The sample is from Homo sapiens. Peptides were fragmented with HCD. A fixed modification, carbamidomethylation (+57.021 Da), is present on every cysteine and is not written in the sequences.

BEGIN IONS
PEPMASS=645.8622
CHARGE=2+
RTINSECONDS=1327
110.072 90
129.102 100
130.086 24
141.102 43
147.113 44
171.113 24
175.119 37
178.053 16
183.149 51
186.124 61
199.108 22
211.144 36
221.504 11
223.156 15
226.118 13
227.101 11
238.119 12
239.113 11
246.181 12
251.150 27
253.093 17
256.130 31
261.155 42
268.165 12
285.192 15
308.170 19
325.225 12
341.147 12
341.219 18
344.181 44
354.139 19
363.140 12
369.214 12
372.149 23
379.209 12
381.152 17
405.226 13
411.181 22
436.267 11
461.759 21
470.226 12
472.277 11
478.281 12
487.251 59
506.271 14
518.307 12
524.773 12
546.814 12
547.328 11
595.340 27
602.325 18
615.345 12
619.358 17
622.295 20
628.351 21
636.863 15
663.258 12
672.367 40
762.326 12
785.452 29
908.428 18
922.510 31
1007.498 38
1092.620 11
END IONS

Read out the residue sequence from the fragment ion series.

Precursor m/z = 645.8622, charge = 2+, neutral mass = 1289.710 Da.

y series | from C-terminus | start H2O + H+ (19.018):
y1 147.113: +128.095 = K
y2 261.155: +114.042 = N
y4 487.251: +226.096 = maybe E + P; order not shown
y5 615.345: +128.094 = K
y6 672.367: +57.022 = G
y7 785.452: +113.085 = L/I
y8 922.510: +137.058 = H
y10 1092.620: +170.110 = maybe A + V, or G + L/I; order not shown
Intact peptide (MH+) less the final y ion: 198.10 = maybe P + T; order not shown

b-ion ladder, read starting at the N-terminus, from a single proton (1.007):
b2 199.108: +198.101 = maybe P + T; order not shown
b3 256.130: +57.022 = G
b4 369.214: +113.084 = L/I
b5 506.271: +137.057 = H
b6 619.358: +113.087 = L/I

The steps fix {198.101}GLHLGK{226.096}NK, where a mass stands for residues that they leave open. Read L as L or I.

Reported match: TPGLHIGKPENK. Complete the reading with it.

198.101 = TP (calculated 198.100)
226.096 = PE (calculated 226.095)
Peptide mass: 1289.709 Da (calculated).

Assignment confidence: firm, 99%
Annotated peaks: [(110.072, "imm(H)"), (129.102, "y1-H2O"), (130.086, "y1-NH3"), (147.113, "y1"), (171.113, "a2"), (186.124, "int GK"), (199.108, "b2"), (223.156, "int LH-CO"), (227.101, "int PE"), (238.119, "b3-H2O"), (251.150, "int LH"), (256.130, "b3"), (261.155, "y2"), (268.165, "int PGL"), (308.170, "int GLH"), (341.147, "int PEN"), (341.219, "a4"), (369.214, "b4"), (405.226, "int PGLH"), (436.267, "int HIGK"), (461.759, "y8++"), (470.226, "y4-NH3"), (478.281, "a5"), (487.251, "y4"), (506.271, "b5"), (518.307, "y9++"), (546.814, "y10++"), (595.340, "y11++"), (615.345, "y5"), (619.358, "b6"), (636.863, "prec-H2O++"), (672.367, "y6"), (785.452, "y7"), (922.510, "y8"), (1092.620, "y10")]